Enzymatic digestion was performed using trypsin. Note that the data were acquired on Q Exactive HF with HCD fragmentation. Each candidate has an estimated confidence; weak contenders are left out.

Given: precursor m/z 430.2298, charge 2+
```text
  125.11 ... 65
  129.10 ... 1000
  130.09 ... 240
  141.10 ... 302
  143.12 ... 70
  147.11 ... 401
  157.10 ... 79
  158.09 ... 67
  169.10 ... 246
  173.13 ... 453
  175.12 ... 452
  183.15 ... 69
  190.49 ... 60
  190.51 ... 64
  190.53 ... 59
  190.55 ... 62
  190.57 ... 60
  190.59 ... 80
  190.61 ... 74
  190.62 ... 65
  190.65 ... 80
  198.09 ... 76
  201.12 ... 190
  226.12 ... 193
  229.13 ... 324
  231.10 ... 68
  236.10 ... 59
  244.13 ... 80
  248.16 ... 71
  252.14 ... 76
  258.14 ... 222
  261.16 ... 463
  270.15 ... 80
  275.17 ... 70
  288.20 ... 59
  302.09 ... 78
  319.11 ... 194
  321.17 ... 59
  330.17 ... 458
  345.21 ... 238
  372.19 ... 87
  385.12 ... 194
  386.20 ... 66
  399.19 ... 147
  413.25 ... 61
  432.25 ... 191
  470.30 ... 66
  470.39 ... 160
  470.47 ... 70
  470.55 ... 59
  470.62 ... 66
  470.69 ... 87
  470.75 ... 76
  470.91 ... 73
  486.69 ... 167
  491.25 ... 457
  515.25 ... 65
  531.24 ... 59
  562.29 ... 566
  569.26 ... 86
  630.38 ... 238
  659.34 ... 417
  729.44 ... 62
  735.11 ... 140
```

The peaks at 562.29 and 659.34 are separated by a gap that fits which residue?
Gap of 97.05 observed, consistent with residue mass 97.05 for proline (P).

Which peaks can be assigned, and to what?
* 129.10 = y1-H2O
* 130.09 = y1-NH3
* 147.11 = y1
* 173.13 = a2
* 201.12 = b2
* 244.13 = y2-NH3
* 252.14 = internal PAT-H2O
* 261.16 = y2
* 270.15 = internal PAT
* 321.17 = y6-H2O 2+
* 330.17 = y6 2+
* 372.19 = y3-H2O
* 399.19 = internal PATE
* 491.25 = y4
* 562.29 = y5
* 659.34 = y6

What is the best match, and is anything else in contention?
LSPATENK - high